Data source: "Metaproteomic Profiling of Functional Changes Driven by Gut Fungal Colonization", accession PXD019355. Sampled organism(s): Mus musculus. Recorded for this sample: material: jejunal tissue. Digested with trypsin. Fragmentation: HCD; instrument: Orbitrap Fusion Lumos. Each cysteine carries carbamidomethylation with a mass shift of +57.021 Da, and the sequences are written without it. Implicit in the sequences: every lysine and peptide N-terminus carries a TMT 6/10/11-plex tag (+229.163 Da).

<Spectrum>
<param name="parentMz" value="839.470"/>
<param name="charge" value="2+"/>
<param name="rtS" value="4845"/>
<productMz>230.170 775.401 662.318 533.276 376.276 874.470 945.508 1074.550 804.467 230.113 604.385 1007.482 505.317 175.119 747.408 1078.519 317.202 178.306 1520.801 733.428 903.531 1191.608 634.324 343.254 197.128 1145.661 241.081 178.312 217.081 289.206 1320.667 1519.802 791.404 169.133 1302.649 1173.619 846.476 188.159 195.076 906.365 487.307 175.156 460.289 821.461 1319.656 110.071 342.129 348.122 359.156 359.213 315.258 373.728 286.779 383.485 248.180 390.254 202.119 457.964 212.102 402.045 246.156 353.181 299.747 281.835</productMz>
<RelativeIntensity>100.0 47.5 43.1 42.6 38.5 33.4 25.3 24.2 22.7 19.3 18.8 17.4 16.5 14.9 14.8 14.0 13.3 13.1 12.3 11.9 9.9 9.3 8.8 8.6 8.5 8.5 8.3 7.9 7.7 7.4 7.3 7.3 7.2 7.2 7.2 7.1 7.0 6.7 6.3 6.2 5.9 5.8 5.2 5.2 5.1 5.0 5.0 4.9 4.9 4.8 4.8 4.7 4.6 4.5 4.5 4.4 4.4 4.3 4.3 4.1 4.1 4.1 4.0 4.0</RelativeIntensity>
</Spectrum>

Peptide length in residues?
It contains 11 residues.

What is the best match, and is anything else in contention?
{"STDELVAEVEK": 0.99}

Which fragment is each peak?
| m/z | ion |
|---|---|
| 217.081 | int TD |
| 230.170 | intact tag |
| 289.206 | a1 |
| 317.202 | b1 |
| 376.276 | y1 |
| 390.254 | a2 |
| 487.307 | y2-H2O |
| 505.317 | y2 |
| 533.276 | b3 |
| 604.385 | y3 |
| 634.324 | a4 |
| 662.318 | b4 |
| 733.428 | y4 |
| 747.408 | a5 |
| 775.401 | b5 |
| 804.467 | y5 |
| 846.476 | a6 |
| 874.470 | b6 |
| 903.531 | y6 |
| 945.508 | b7 |
| 1074.550 | b8 |
| 1145.661 | y8 |
| 1173.619 | b9 |
| 1302.649 | b10 |

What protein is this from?
Clathrin heavy chain 1 (Cltc, Q68FD5), residues 841 to 851 (other genes whose proteins hold it: 1).